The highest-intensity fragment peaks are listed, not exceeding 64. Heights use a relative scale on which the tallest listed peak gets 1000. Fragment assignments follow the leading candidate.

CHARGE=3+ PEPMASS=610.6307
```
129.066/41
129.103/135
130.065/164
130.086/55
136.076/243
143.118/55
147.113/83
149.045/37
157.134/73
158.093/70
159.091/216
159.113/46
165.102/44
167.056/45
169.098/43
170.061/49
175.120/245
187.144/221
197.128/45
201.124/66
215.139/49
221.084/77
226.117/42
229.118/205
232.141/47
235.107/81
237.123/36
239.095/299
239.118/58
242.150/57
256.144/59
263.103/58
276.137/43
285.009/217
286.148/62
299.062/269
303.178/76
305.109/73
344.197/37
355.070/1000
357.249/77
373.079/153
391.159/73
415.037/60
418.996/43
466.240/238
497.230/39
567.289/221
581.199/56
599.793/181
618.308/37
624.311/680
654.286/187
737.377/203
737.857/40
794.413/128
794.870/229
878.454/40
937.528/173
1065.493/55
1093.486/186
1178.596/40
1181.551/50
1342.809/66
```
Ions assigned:
ion	m/z
y1	175.120
y2	232.141
y3	303.178
y4	466.240
y5	567.289
y6	624.311
y8	794.413
y15++	794.870
b2	129.066
b3	242.150
b6	654.286
b11	1093.486
y1-NH3	158.093
y3-NH3	286.148
a11	1065.493
Imm-Y	136.076
Peptide call: GAIDFQPPSTGLGTYAGR with a sodium ion in place of a proton (+21.982 Da) (unlocalised)
How sure: 0.90
Source protein: Transketolase (SMACR_04018, A0A8S8ZPE7); Observed mass: 1828.870 Da

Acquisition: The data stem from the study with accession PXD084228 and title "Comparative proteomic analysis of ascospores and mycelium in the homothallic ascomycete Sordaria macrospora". The material is from Sordaria macrospora. Recorded for this sample: genotype: wild type; medium: SWG medium. The protein sample was treated with trypsin for digestion. Tandem mass spectra were obtained on Q Exactive HF by means of HCD fragmentation.